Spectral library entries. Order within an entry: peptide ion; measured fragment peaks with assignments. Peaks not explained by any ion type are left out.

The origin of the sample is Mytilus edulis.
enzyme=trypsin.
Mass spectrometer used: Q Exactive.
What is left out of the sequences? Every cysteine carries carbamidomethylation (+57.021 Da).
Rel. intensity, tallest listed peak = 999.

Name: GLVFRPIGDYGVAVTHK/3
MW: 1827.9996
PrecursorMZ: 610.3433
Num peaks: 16
129.1022 642 y1-18
136.0756 999 imm. Y
143.1178 820 a2
147.1125 401 y1
171.1125 387 b2
266.1605 253 y2-18
284.1715 430 y2
385.2183 434 y3
484.2899 298 y4
555.3235 800 y5
711.4124 508 y7
780.4238 480 y14^2
829.9515 577 y15^2
955.5328 861 b9
1147.6221 261 a11
1175.6176 762 b11
Confidence in the match: 0.99

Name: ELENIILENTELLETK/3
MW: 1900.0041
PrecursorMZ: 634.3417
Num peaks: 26
147.1125 286 y1
199.1798 266 int(II-28)
200.1385 230 int(NI-28)
215.1385 999 a2
225.1233 281 b2-18
227.1751 203 int(II)
228.1338 188 int(NI)
243.1334 716 b2
244.0923 543 int(EN)
248.1596 630 y2
354.1653 260 b3-18
357.1756 556 int(LEN)
359.1922 318 y3-18
377.2018 502 y3
468.2082 703 b4-18
486.2183 193 b4
490.2835 602 y4
581.2886 848 b5-18
599.3013 589 b5
603.3678 683 y5
732.4051 312 y6
833.4603 214 y7
930.4855 227 y8-17
947.4994 312 y8
1076.5508 261 y9
1189.6149 239 y10
Confidence in the match: 0.99

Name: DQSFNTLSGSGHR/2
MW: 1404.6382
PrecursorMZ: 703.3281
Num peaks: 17
101.0707 151 imm. Q
110.0709 140 imm. H
120.0804 186 imm. F
175.1179 484 y1
226.0818 130 b2-18
244.0927 653 b2
313.1133 345 b3-18
331.1239 215 b3
513.2471 134 y5
600.2836 999 y6
713.3629 502 y7
814.4084 210 y8
911.4300 210 y9-17
928.4609 732 y9
1075.5121 356 y10
1145.5312 149 y11-17
1162.5466 563 y11
Confidence in the match: 0.99

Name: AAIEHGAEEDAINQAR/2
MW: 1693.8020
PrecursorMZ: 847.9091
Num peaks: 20
175.1181 51 y1
249.0956 52 int(EH-18)
256.1643 49 b3
267.1068 59 int(EH)
374.2136 55 y3
488.2548 51 y4
494.2708 173 a5
522.2644 95 b5
650.3186 73 b7
655.8058 309 y12^2
672.3740 352 y6
776.8575 63 y14^2
787.4129 153 y7
838.8988 55 precursor-18^2
839.3997 91 precursor-17^2
916.4478 177 y8
1045.4849 152 y9
1116.5250 273 y10
1173.5496 999 y11
1310.6001 362 y12
Confidence in the match: 0.99